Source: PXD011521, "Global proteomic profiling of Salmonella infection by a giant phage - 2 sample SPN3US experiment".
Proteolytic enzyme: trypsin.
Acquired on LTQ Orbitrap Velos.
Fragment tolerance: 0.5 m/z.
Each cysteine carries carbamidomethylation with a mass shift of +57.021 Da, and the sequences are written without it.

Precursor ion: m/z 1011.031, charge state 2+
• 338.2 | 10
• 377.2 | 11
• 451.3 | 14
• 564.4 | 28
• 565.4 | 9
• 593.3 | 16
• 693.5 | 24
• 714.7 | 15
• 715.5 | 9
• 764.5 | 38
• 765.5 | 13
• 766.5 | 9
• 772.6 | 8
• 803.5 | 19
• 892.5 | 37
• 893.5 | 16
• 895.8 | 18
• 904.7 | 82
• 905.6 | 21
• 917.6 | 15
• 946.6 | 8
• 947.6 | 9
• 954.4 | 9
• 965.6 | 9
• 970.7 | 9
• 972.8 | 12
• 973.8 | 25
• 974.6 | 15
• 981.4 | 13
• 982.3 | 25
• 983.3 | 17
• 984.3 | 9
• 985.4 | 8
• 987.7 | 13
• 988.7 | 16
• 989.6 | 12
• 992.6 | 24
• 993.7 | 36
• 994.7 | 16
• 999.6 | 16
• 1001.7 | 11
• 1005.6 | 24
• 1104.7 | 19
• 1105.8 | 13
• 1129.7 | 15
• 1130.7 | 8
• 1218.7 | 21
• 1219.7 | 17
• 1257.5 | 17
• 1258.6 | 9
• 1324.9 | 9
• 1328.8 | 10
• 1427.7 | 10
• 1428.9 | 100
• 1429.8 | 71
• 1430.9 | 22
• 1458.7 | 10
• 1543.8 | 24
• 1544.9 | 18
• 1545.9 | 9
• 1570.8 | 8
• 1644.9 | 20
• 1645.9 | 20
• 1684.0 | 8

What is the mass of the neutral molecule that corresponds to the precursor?
In daltons, 2020.047, from (m/z − 1.00728) × 2.

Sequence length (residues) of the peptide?
17 amino acid residues.

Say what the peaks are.
338.2,y2
377.2,b3
451.3,y3
564.4,y4
565.4,y4 isotope
593.3,b5
693.5,y5
764.5,y6
765.5,y6 isotope
772.6,y13++
803.5,b7
892.5,y7
893.5,y7 isotope
904.7,y15++
917.6,b8
954.4,y16++
999.6,b9-NH3
1005.6,y8
1104.7,y9
1105.8,y9 isotope
1129.7,b10
1130.7,b10 isotope
1218.7,y10
1219.7,y10 isotope
1328.8,b12
1428.9,y12
1429.8,y12 isotope
1543.8,y13
1544.9,y13 isotope
1570.8,b14
1644.9,y14
1645.9,y14 isotope
1684.0,b15

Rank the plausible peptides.
1) NVYTDPLNVLQAELLYR (confidence 99%)

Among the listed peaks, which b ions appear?
b3, b5, b7, b8, b10, b12, b14 and b15.

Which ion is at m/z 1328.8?
At m/z 1328.8: b12, corresponding to the first 12 residues (NVYTDPLNVLQA), charge 1+.

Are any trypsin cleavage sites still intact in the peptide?
No site was missed.